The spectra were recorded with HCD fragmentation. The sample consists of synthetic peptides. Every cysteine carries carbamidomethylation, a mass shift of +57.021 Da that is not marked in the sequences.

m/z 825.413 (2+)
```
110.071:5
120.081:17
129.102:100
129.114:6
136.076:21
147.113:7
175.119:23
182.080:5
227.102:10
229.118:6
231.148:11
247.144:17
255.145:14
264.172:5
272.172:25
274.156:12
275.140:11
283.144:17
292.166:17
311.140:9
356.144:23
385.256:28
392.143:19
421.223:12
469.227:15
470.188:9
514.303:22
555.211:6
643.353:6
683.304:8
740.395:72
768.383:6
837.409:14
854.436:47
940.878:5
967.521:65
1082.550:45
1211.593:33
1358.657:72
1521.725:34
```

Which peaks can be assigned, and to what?
175.119 is y1, 272.172 is y2, 385.256 is y3, 514.303 is y4, 740.395 is y6, 854.436 is y7, 967.521 is y8, 1082.550 is y9, 1211.593 is y10, 1358.657 is y11, 1521.725 is y12, 292.166 is b2, 683.304 is b5, 255.145 is y2-NH3, 837.409 is y7-NH3, 274.156 is b2-H2O, 275.140 is b2-NH3, 421.223 is b3-H2O, 264.172 is a2, 227.102 is int PE, 229.118 is int DI, 283.144 is int YF-CO, 311.140 is int YF, 356.144 is int PEE, 392.143 is int FED, 469.227 is int PEEL, 470.188 is int NPEE, 555.211 is int YFED, 120.081 is imm. F, 129.114 is imm. R, 136.076 is imm. Y

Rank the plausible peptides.
KYFEDINPEELPR
Confidence: near certain

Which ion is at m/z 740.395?
You are looking at y6 at m/z 740.395, which corresponds to the last 6 residues (PEELPR), charge 1+.